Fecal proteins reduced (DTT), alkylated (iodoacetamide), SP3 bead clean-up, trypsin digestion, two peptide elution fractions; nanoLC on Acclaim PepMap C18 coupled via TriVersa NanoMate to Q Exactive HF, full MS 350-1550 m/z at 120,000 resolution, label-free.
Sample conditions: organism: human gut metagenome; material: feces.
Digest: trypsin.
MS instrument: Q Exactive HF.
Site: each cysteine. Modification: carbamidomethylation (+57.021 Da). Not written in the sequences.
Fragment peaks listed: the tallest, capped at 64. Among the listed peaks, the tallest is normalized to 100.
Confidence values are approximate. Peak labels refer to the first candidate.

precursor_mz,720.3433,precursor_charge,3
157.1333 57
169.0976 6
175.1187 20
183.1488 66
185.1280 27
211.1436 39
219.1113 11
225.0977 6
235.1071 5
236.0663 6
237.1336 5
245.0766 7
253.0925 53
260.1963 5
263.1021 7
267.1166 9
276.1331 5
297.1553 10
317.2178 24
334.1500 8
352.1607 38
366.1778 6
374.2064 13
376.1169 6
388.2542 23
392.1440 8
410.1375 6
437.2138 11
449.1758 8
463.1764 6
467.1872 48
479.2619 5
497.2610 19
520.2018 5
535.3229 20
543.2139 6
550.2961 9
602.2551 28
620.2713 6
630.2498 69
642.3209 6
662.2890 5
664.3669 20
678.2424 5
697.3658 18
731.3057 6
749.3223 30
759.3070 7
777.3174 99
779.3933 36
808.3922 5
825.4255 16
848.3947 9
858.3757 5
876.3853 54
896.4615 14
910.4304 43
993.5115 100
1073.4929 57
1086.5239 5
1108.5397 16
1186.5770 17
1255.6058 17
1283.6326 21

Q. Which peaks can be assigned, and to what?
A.
ion	m/z
internal PL-CO	183.1488
internal PL	211.1436
internal FA	219.1113
a2	225.0977
internal HV	237.1336
internal DE	245.0766
b2	253.0925
y2	260.1963
internal FAG	276.1331
y3	317.2178
b3-H2O	334.1500
b3	352.1607
internal PLY	374.2064
internal MDE	376.1169
y4	388.2542
internal DEF	392.1440
internal YMD	410.1375
b4-H2O	449.1758
b4	467.1872
y5	535.3229
a5	602.2551
internal PLYMD	620.2713
b5	630.2498
y11(2+)	642.3209
y6	664.3669
a6	749.3223
b6-H2O	759.3070
b6	777.3174
y7	779.3933
a7	848.3947
b7-H2O	858.3757
b7	876.3853
y8	910.4304
y9	1073.4929
b9	1086.5239
y10	1186.5770
y11	1283.6326

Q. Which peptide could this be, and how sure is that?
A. DHVDYFVPLYMDEFAGLK
Est. probability: 99%

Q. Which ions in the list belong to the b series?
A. b2, b3, b4, b5, b6, b7 and b9.

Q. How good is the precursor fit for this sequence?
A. theoretical_mz=720.3433; error=0.0 ppm.